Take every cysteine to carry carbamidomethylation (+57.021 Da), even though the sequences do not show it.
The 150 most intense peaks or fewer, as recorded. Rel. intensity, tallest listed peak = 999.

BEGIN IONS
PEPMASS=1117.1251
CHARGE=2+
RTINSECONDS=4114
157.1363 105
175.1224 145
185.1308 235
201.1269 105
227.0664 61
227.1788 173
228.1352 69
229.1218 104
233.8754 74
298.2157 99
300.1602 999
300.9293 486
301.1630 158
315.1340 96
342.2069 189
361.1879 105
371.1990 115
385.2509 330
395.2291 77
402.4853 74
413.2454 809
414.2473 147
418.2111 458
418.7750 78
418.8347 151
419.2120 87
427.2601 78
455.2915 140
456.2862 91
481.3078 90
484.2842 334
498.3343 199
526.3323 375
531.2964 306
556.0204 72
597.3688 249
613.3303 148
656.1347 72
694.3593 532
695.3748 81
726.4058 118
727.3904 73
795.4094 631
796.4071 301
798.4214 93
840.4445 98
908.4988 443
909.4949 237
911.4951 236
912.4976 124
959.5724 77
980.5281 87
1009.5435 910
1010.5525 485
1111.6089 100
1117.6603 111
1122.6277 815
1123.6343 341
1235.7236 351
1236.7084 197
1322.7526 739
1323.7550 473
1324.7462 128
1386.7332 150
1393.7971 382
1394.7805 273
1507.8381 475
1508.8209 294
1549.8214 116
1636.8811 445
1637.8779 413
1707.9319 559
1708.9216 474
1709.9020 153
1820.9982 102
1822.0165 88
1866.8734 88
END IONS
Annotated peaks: y1 +R (175.1224); y3 +GE (361.1879); y4 +G (418.2111); y5 +L (531.2964); y6 +Y (694.3593); y7 +T (795.4094); y8 +L (908.4988); y9 +T (1009.5435); y10 +L (1122.6277); y11 +L (1235.7236); y12 +S (1322.7526); y13 +A (1393.7971); y14 +N (1507.8381); y15 +E (1636.8811); y16 +A (1707.9319); y17 +L (1820.9982); b2 +LA (185.1308); b3 +D (300.1602); b4 +L (413.2454); b5 +L (526.3323); b6 +A (597.3688); b7 +E (726.4058); b8 +N (840.4445); b9 +A (911.4951); b11 +SL (1111.6089); b4-18 (395.2291); b10-18 (980.5281); a2 (157.1363); a4 (385.2509); a5 (498.3343); int(SL) (201.1269); int(LL) (227.1788); int(LGG) (228.1352); int(DL) (229.1218); int(LLA) (298.2157); int(AEN) (315.1340); int(DLL) (342.2069); int(LLAE) (427.2601); b3 M+1 (301.1630); b4 M+1 (414.2473); y4 M+1 (419.2120); y7 M+1 (796.4071); y8 M+1 (909.4949); b9 M+1 (912.4976); y9 M+1 (1010.5525); y10 M+1 (1123.6343); y12 M+1 (1323.7550); y15 M+1 (1637.8779); y16 M+1 (1708.9216); y17 M+1 (1822.0165)
Match: LADLLAENASLLTLTYLGGER - 99%
Modified residues: none; Theoretical neutral mass: 2232.2002 Da; Error: +15.9 ppm; Matched intensity: 80%; Bonds covered: 18 of 20; Source protein: Enoyl-[acyl-carrier-protein] reductase [NADH] (fabI, A0A1D2KV25); Residues: 137-157; Taxon: Brochothrix thermosphacta; Order taken from the database: L1-A2, G19-E20

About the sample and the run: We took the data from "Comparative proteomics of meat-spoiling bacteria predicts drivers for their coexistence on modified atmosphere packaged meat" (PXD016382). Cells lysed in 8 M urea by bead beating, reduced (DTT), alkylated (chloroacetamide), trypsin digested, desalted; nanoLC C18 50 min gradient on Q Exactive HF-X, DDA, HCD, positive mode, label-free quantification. Recorded for this sample: material: bacterial cells; medium: meat simulation medium; time: exponential growth phase. Cleaved with trypsin. The spectra come from Q Exactive HF-X, and fragmentation was by HCD.